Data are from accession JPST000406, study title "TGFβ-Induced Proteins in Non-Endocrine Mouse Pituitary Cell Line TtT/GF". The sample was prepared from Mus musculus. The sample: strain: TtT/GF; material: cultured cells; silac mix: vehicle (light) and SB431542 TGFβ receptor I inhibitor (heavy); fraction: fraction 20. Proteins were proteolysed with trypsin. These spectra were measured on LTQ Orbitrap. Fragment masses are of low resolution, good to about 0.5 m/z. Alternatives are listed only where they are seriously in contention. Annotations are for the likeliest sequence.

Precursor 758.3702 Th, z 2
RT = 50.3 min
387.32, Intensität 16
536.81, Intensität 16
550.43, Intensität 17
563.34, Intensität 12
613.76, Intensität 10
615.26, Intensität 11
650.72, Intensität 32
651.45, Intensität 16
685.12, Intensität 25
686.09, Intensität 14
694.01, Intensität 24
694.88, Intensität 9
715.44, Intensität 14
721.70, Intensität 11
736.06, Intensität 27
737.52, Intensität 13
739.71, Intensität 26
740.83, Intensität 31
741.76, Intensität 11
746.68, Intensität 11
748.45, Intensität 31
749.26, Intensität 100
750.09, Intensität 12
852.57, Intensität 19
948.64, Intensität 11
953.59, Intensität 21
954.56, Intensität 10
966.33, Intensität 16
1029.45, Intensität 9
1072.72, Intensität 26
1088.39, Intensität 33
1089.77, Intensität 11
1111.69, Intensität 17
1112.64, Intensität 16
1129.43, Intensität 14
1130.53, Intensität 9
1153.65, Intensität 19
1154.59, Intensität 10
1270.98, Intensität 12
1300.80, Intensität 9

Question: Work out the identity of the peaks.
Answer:
| m/z | ion |
|---|---|
| 387.32 | y3 +PHK[Label:13C(6)] |
| 550.43 | y4 +Y |
| 852.57 | y7 +NGM |
| 953.59 | y8 +T |
| 1153.65 | y10 +SL |
| 1300.80 | y11 +F |
| 650.72 | y11(2+) |
| 563.34 | b5 |
| 966.33 | b9 |
| 1129.43 | b10 +Y |
| 948.64 | b9-18 |
| 1111.69 | b10-18 |
| 749.26 | prec-18(2+) |
| 954.56 | y8 isotope |
| 1130.53 | b10 isotope |
| 1154.59 | y10 isotope |

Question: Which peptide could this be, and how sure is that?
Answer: SQFSLTNGMYPHK[Label:13C(6)] (secure, 99%)

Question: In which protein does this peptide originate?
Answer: Large ribosomal subunit protein eL6 (Rpl6, P47911), residues 281 to 293.

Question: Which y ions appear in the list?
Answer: y3, y4, y7, y8, y10 and y11.